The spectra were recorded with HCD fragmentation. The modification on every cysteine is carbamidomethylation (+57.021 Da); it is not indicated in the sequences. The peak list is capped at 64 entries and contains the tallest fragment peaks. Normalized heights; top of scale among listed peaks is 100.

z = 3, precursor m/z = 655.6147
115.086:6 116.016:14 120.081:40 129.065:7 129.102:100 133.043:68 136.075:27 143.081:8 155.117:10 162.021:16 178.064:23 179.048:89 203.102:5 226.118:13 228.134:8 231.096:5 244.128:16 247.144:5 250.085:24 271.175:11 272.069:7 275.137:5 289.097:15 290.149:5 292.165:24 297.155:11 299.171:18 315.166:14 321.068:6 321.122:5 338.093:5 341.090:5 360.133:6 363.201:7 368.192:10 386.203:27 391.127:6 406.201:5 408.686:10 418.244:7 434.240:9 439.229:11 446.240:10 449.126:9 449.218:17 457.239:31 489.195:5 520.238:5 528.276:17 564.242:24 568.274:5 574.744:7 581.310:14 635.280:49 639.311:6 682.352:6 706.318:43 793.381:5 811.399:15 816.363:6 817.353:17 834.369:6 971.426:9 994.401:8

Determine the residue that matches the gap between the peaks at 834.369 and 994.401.
The interval measures 160.032 and matches cysteine (C) with carbamidomethylation, residue mass 160.031.

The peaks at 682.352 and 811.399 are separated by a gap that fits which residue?
Gap: 129.047 | Match: glutamate (E) | Residue mass: 129.043

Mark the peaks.
mz,ion
179.048,y1 +C
250.085,y2 +A
321.122,y3 +A
449.218,y4 +K
564.242,y5 +D
635.280,y6 +A
706.318,y7 +A
834.369,y8 +Q
994.401,y9 +C
292.165,b2 +YK
363.201,b3 +A
434.240,b4 +A
581.310,b5 +F
682.352,b6 +T
811.399,b7 +E
406.201,b7++
971.426,b8 +C
816.363,y8-H2O
817.353,y8-NH3
408.686,y8-H2O++
489.195,y9-NH3++
275.137,b2-NH3
793.381,b7-H2O
115.086,int AA-CO
143.081,int AA
203.102,int TE-CO
231.096,int TE
244.128,int DK
271.175,int KAA
289.097,int CQ
290.149,int AAF
315.166,int ADK
321.068,int CC
360.133,int CQA
386.203,int AADK
391.127,int TEC
418.244,int KAAF
449.126,int CCQ
120.081,imm. F
133.043,imm. C(cam)
136.075,imm. Y

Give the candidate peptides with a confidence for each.
YKAAFTECCQAADKAAC
Conf.: almost certain, 99%

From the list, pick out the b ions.
b2, b3, b4, b5, b6, b7 and b8.

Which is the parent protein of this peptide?
Albumin (ALB, P02768), residues 185 to 201.